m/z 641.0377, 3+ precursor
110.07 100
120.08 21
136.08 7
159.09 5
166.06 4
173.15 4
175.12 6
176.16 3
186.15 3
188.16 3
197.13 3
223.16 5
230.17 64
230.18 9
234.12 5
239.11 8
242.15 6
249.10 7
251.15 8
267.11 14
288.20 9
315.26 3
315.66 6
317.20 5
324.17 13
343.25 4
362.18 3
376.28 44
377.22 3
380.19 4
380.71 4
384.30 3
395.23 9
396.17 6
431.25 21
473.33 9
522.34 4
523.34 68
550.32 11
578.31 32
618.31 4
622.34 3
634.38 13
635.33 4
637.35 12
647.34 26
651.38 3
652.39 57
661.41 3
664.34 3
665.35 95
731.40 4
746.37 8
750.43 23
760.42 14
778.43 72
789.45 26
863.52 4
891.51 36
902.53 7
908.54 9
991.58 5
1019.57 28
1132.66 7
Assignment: (+229.16)-SNFSILQLHEFK(+229.16) [0.99]
Modifications: a TMT 6/10/11-plex tag on the N-terminus and a TMT 6/10/11-plex tag on K12
Formula: C84[13C]8H143N19[15N]2O23
Calculated monoisotopic mass: 1920.0875 Da
Error: +2.0 ppm
Matched intensity: 84%
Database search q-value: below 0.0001
From protein: Syndetin (VPS50, Q96JG6)
Location: 476-487
Protein's organism: Homo sapiens
Stretches of unproven order: none
Peaks accounted for: 110.07 (H immonium), 665.35 (b4), 778.43 (b5), 523.34 (y2), 230.17 (intact tag), 652.39 (y3), 376.28 (y1), 891.51 (b6), 578.31 (b3), 1019.57 (b7), 789.45 (y4), 647.34 (b4-H2O), 750.43 (a5), 431.25 (b2), 120.08 (F immonium), 267.11 (int(HE)), 760.42 (b5-H2O), 634.38 (y3-H2O), 637.35 (a4), 550.32 (a3), 395.23 (y4 2+), 239.11 (int(HE-CO)), 251.15 (int(LH)), 249.10 (int(HE-H2O)), 902.53 (y5), 1132.66 (b8), 242.15 (int(LQ)), 991.58 (a7), 317.20 (b1), 223.16 (int(LH-CO)), 863.52 (a6), 380.19 (int(LHE)), 362.18 (int(LHE-H2O))

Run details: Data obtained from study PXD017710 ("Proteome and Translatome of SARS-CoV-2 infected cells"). Sample source (organism): Homo sapiens. Proteins were subjected to digestion with trypsin. Instrument and fragmentation method: Q Exactive HF, HCD.